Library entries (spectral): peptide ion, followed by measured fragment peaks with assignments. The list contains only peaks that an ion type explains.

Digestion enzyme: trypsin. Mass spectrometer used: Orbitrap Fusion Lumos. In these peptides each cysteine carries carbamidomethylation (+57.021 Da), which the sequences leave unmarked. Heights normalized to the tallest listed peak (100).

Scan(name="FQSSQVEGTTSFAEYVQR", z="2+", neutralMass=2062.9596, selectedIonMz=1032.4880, Mz=np.array([175.119,198.087,216.098,259.107,276.134,285.119,286.151,303.131,303.178,363.165,402.246,432.186,450.198,565.307,694.348,765.385,912.452,999.485,1100.534,1201.576,1241.586,1258.602,1369.627,1387.647,1486.710,1597.750,1614.769,1701.788,1702.804,1771.830,1788.824]), rel_int=np.array([10,4,8,8,26,5,5,6,6,7,4,4,4,23,8,15,16,19,30,16,5,77,21,100,54,4,10,5,7,4,29]), assignment=["y1","int QS-H2O","int QS","b2-NH3","b2","int QSS-H2O","y2-NH3","int QSS","y2","b3","y3","b4-H2O","b4","y4","y5","y6","y7","y8","y9","y10","y11-NH3","y11","y12-H2O","y12","y13","y14-NH3","y14","y15","y15 M+1","y16-NH3","y16"])
Confidence in the match: high

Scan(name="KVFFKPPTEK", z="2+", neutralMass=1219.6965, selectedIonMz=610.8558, Mz=np.array([120.080,129.102,130.086,147.113,210.160,228.170,425.204,474.255,553.298,571.309,650.400,699.405,846.472,993.540,1092.611]), rel_int=np.array([15,60,5,9,3,5,6,6,14,100,5,16,14,64,25]), assignment=["imm. F","y1-H2O","y1-NH3","y1","b2-H2O","b2","int PPTE","y4","y5-H2O","y5","b5","y6","y7","y8","y9"])
Confidence in the match: high